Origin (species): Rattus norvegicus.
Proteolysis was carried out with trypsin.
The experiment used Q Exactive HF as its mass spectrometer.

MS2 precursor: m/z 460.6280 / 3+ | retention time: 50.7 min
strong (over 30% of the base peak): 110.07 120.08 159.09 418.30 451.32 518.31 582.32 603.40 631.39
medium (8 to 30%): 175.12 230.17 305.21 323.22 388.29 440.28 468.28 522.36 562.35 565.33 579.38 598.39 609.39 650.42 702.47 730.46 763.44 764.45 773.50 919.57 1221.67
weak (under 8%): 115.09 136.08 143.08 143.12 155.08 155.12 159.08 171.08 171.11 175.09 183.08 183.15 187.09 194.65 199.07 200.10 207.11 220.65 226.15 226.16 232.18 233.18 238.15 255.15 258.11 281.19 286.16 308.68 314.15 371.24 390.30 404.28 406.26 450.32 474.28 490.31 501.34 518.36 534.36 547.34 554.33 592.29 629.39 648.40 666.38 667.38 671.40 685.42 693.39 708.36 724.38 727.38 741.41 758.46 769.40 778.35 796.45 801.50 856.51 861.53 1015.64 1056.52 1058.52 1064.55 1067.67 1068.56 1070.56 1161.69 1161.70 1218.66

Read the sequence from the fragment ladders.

Converting the precursor at m/z 460.6280 (3+) to neutral mass gives 1378.862 Da.

Start at 19.018 (water plus a proton) and follow the y series from the C-terminus:
y1 451.32: +432.30 = K(+304.21)
y2 579.38: +128.06 = Q
y3 650.42: +71.04 = A
Beyond the last y ion, up to the whole peptide (MH+): 729.45 = residues not identified by this step

In the b series, reading runs from the N-terminus and begins at a proton (1.007):
b 371.24: +370.23 = residues not identified by this step
b 518.31: +147.07 = F
b 631.39: +113.08 = L/I
b 730.46: +99.07 = V
b 801.50: +71.04 = A
Spacing between the final b ion and MH+ minus water: 560.36 = a gap, perhaps K(+304.21) + Q

From these steps alone: <gap 370.23>FLVAQK(+304.21). I and L are not distinguished.

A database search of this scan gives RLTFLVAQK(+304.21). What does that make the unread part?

The gap of 370.23 is RLT, calculated 370.233.
The peptide's calculated mass is 1378.862 Da.

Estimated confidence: 0.99
Ion assignments: immonium F (120.08), y(1)^2 (226.16), cleaved tag (305.21), b(3) (371.24), y(1) (451.32), a(4) (490.31), b(4) (518.31), y(2)-17 (562.35), y(2) (579.38), a(5) (603.40), b(5) (631.39), y(3) (650.42), a(6) (702.47), b(6) (730.46), a(7) (773.50), b(7) (801.50)